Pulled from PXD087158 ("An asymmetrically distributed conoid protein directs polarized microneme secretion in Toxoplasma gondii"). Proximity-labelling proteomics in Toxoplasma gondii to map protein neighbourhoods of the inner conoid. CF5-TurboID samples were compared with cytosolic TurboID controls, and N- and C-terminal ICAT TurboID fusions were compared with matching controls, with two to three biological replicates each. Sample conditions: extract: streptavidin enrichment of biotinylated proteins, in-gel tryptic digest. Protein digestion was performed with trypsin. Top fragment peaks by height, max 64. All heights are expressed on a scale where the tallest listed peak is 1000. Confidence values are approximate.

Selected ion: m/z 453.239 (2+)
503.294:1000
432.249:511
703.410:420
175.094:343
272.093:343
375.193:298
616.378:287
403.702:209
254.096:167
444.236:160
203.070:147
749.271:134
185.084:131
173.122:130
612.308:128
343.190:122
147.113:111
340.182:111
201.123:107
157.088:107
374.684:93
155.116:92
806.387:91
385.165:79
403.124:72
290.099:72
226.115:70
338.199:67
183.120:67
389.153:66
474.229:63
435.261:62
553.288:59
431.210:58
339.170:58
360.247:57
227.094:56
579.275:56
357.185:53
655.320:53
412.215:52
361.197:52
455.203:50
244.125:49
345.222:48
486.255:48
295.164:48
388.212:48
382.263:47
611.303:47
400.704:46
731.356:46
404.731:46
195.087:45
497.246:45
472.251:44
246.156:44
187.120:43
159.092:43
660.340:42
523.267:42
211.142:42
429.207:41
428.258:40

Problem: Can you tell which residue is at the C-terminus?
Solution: R, arginine.

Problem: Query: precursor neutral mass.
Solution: Taking the proton mass 1.00728 off the m/z and then multiplying by 2 gives 904.463 Da.

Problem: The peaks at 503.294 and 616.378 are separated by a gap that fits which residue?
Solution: It works out to 113.084, which fits leucine or isoleucine (L/I) (residue mass 113.084).

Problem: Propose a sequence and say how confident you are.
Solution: DSSLASVAR [99%]

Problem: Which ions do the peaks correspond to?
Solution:
201.123 int SL
203.070 b2
246.156 y2
290.099 b3
345.222 y3
444.236 precursor-H2O 2+
503.294 y5
616.378 y6
703.410 y7
731.356 b8